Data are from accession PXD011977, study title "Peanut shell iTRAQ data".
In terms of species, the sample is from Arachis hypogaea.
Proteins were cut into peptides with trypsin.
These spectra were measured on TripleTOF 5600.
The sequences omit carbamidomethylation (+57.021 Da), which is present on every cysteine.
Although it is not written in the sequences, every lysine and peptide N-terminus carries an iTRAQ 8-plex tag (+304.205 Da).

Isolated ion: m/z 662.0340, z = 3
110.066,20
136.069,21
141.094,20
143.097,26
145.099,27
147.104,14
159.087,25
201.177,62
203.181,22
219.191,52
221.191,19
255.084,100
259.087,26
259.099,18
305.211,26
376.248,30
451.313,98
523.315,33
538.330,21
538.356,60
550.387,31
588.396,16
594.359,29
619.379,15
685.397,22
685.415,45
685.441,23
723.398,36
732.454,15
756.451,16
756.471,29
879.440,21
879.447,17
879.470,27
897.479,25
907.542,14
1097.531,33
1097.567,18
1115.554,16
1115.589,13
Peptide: AFAESSMSLAFSK, 0.99
PTMs: only the fixed ones
Elemental formula: C75[13C]14H142N20[15N]2O26S
Calculated mass: 1983.0597 Da
Share of listed intensity explained: 39%
Bond coverage: 10 of 12
Measured neutral mass: 1983.080 Da
Order not fixed by the main ion series: M7-S8
Identified fragments:
110.066,20 <?>
136.069,21 <?>
141.094,20 <?>
143.097,26 <?>
145.099,27 <?>
147.104,14 <?>
159.087,25 <?>
201.177,62 <?>
203.181,22 <?>
219.191,52 <?>
221.191,19 <?>
255.084,100 <?>
259.087,26 <?>
259.099,18 <?>
305.211,26 <cleaved tag>
376.248,30 <b1>
451.313,98 <y1>
523.315,33 <b2>
538.330,21 <?>
538.356,60 <y2>
550.387,31 <?>
588.396,16 <?>
594.359,29 <b3>
619.379,15 <?>
685.397,22 <?>
685.415,45 <y3>
685.441,23 <?>
723.398,36 <b4>
732.454,15 <?>
756.451,16 <y4>
756.471,29 <?>
879.440,21 <?>
879.447,17 <b6-H2O>
879.470,27 <?>
897.479,25 <b6>
907.542,14 <?>
1097.531,33 <b8-H2O>
1097.567,18 <?>
1115.554,16 <b8>
1115.589,13 <?>